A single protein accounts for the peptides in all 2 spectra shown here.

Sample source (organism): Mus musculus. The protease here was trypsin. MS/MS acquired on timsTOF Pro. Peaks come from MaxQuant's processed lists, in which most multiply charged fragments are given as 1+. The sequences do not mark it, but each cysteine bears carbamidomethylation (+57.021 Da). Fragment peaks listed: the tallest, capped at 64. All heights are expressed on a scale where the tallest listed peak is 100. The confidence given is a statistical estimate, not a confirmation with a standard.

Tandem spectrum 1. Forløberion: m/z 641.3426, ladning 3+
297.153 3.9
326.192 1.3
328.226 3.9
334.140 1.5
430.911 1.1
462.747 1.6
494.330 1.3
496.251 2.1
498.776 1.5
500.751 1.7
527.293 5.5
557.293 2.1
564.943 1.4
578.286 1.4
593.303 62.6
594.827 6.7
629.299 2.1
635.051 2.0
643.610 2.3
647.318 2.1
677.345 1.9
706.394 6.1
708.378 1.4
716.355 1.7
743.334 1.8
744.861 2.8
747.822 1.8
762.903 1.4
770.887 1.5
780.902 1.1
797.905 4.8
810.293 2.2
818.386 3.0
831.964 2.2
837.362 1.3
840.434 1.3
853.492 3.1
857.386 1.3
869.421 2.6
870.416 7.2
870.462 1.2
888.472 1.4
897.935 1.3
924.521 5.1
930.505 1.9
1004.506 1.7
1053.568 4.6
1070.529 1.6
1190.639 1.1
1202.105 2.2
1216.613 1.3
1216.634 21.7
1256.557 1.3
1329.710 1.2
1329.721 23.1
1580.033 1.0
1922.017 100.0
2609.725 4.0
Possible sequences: {"K[hydroxyisobutyryl]LFQHIAEYLPSYAR": "90%"}
Fragment annotation: 297.153 is y5^2, 328.226 is b2, 496.251 is y4, 527.293 is b8^2, 593.303 is y5, 706.394 is y6, 797.905 is y13^2, 853.492 is b6, 924.521 is b7, 1053.568 is b8, 1216.634 is b9, 1329.721 is b10, 1922.017 is precursor

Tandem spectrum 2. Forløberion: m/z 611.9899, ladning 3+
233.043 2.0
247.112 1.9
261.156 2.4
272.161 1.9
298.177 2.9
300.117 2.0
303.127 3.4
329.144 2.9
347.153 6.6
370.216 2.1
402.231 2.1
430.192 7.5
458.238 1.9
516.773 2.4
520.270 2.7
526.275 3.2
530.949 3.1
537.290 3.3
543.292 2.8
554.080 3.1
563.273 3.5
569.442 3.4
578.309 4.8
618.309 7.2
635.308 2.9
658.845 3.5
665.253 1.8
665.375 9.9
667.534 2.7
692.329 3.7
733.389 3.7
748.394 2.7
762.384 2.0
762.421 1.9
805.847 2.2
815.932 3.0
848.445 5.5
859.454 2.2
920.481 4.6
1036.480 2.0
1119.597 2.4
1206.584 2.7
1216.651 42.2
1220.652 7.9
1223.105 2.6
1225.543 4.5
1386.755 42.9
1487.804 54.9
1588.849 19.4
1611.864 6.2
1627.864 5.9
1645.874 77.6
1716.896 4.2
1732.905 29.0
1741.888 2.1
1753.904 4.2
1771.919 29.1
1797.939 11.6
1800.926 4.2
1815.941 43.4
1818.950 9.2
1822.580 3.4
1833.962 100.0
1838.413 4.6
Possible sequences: {"TSGTTGLPK[Lactyl]AATINHHR": "90%"}
Fragment annotation: 272.161 is internal K[Lactyl]A, 298.177 is internal PK[Lactyl], 329.144 is b4-H2O, 347.153 is b4, 430.192 is b5-H2O, 458.238 is b9^2, 520.270 is b11-H2O^2, 563.273 is y4, 578.309 is y16^3, 618.309 is b7, 665.375 is y11^2, 848.445 is y7, 1119.597 is y9, 1216.651 is y10, 1386.755 is y12, 1487.804 is y13, 1588.849 is y14, 1627.864 is y15-H2O, 1645.874 is y15, 1732.905 is y16, 1833.962 is precursor

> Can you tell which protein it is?
Long-chain fatty acid transport protein 2 (Slc27a2, O35488).

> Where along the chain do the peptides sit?
TSGTTGLPKAATINHHR (225-241), KLFQHIAEYLPSYAR (541-555).

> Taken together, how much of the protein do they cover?
32 of 620 residues covered (5%).